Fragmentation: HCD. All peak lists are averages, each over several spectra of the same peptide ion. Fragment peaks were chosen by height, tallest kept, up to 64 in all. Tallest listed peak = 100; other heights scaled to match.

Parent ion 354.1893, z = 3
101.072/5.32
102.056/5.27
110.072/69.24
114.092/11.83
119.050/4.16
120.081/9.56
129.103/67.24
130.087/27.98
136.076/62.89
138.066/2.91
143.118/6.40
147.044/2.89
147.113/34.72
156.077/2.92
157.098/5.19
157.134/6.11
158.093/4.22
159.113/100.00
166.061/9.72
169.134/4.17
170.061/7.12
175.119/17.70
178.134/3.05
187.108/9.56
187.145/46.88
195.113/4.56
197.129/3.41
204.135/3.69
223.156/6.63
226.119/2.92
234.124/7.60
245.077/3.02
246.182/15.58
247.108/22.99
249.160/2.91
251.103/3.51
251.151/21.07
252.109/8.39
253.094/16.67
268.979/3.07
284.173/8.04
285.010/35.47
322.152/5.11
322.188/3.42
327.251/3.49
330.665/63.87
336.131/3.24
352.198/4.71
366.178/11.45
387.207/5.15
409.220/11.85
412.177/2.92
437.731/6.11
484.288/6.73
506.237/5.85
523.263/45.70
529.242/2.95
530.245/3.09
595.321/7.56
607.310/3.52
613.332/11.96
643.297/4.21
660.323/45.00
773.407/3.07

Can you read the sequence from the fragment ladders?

Precursor m/z 354.1893 at 3+ works out to 1059.546 Da neutral mass.

y series, C-terminal end first, starting from the mass of water plus a proton (19.018):
y1 175.119: +156.101 = R
y2 322.188: +147.069 = F
y3 409.220: +87.032 = S
y4 523.263: +114.043 = N
y5 660.323: +137.060 = H
y6 773.407: +113.084 = L/I
Interval from the last y ion to the full peptide (MH+): 287.15 = possibly M + R, or T + W (order not shown)

That gives [gap 287.15]LHNSFR; these steps do not settle the rest. L stands for leucine or isoleucine, which have the same mass.

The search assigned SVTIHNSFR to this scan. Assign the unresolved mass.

SVT weighs 287.148, for the gap of 287.15.
Calculated mass 1059.546 Da; observed 1059.546 Da.

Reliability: 99%
Labelled peaks: 110.072 (imm(H)), 120.081 (imm(F)), 158.093 (y1-NH3), 159.113 (a2), 175.119 (y1), 187.108 (b2), 223.156 (int. IH-CO), 251.151 (int. IH), 252.109 (int. HN), 322.152 (y5-NH3++), 322.188 (y2), 330.665 (y5++), 352.198 (int. TIH), 387.207 (y6++), 409.220 (y3), 437.731 (y7++), 506.237 (y4-NH3), 523.263 (y4), 643.297 (y5-NH3), 660.323 (y5), 773.407 (y6)